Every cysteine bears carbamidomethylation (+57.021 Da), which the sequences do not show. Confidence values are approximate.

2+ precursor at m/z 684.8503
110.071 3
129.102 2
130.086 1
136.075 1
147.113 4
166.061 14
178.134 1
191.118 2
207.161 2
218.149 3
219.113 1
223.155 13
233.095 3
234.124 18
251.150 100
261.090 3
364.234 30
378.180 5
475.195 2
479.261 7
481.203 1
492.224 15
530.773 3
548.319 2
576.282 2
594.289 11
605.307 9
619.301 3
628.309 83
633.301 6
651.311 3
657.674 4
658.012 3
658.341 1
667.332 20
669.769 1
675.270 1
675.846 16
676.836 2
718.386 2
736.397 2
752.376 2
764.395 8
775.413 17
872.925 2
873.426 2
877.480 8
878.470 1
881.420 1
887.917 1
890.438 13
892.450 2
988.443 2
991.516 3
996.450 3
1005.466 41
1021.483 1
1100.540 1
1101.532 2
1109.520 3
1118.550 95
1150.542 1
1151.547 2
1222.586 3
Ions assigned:
ion	m/z
y1	147.113
y2	218.149
y3	378.180
y4	492.224
y5	605.307
y6	718.386
y7	775.413
y8	890.438
y9	1005.466
y10	1118.550
y11^2+	628.309
b2	251.150
b3	364.234
b4	479.261
b5	594.289
b6	651.311
b7	764.395
b8	877.480
b9	991.516
b10	1151.547
b10^2+	576.282
b11	1222.586
y1-H2O	129.102
y1-NH3	130.086
y4-NH3	475.195
y9-NH3	988.443
y10-H2O	1100.540
y10-NH3	1101.532
y11-H2O^2+	619.301
b6-H2O	633.301
a2	223.155
a7	736.397
precursor-H2O^2+	675.846
int HLDD	481.203
immonium H	110.071
Hits:
#1 LHLDDGLINCAK (confident)
Elemental formula: C58H97N17O19S
Explained intensity: 84%
Order not fixed by the main ion series: none

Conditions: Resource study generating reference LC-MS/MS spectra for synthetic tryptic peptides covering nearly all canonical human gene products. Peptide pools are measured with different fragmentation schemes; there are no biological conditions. Conditions of this sample: run type: standard. Dissociation method: HCD. The peptides are synthetic standards.